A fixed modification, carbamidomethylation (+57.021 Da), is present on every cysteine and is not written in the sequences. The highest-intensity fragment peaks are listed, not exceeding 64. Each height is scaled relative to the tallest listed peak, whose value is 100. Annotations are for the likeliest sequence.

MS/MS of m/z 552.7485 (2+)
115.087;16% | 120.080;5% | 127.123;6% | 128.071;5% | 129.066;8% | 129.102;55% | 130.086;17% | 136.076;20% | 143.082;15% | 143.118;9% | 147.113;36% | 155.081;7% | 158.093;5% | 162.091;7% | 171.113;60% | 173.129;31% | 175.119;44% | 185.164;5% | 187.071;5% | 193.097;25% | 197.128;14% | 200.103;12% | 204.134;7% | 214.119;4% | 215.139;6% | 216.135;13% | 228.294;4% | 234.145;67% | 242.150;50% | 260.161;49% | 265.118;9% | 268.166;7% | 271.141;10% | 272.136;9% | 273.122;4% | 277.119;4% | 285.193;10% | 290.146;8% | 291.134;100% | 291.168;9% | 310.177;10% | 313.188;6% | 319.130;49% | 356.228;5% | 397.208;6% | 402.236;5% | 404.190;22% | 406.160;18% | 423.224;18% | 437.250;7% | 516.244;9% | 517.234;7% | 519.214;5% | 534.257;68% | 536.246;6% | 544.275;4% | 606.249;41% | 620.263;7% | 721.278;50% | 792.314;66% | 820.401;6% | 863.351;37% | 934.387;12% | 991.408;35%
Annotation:
y1 +R 175.12
y2 +D 290.15
y3 +N 404.19
y4 +D 519.21
y5 +S 606.25
y6 +D 721.28
y7 +A 792.31
y8 +A 863.35
y9 +A 934.39
y10 +G 991.41
b2 +LG 171.11
b3 +A 242.15
b4 +A 313.19
y1-NH3 158.09
y2-H2O 272.14
y2-NH3 273.12
a2 143.12
a4 285.19
internal GAA 200.10
internal AAA 214.12
internal GAAA 271.14
Proposed peptides: {"LGAAADSDNDR": "very strong, 99%"}
Modified residues: none; Elemental formula: C42H69N15O20; Calculated mass: 1103.4843 Da; Precursor error: -1.7 ppm; Bond coverage: 10 of 10; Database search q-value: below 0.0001; Organism: Bombyx mori; Measured neutral mass: 1103.482 Da; Stretches of unproven order: none

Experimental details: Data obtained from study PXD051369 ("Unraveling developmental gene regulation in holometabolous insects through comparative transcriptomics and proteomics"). The sample material stems from Bombyx mori. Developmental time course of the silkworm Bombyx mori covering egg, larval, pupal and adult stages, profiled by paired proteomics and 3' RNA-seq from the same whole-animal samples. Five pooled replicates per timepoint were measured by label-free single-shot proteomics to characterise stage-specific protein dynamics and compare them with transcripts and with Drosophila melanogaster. The sample: material: whole animal; time: pupa, day 3 post-pupation; stage: pupa. Digestion enzyme: trypsin. MS2 spectra: HCD, acquired on Orbitrap Exploris 480.